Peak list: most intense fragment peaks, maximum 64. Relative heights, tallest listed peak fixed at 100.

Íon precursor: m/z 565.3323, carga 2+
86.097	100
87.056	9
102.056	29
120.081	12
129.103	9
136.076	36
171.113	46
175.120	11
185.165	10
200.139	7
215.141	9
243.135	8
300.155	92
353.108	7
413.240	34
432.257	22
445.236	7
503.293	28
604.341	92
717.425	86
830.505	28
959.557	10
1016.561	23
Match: LGELLTASVAR, 0.99
Molecular formula: C49H88N14O16
Monoisotopic mass: 1128.6503 Da
Precursor error: -0.2 ppm
Explained intensity: 86%
Residues whose order the peaks leave open: S8-A10
Ion assignments: 86.097 -> immonium L/I | 102.056 -> immonium E | 171.113 -> b2 | 175.120 -> y1 | 215.141 -> int(LT) | 243.135 -> int(EL) | 300.155 -> b3 | 413.240 -> b4 | 432.257 -> y4 | 503.293 -> y5 | 604.341 -> y6 | 717.425 -> y7 | 830.505 -> y8 | 959.557 -> y9 | 1016.561 -> y10

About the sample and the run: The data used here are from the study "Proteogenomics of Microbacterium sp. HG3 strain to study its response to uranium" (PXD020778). In terms of species, the sample is from Microbacterium sp. Sample details: strain: HG3. Proteins were subjected to digestion with trypsin. Instrument used: Q Exactive HF.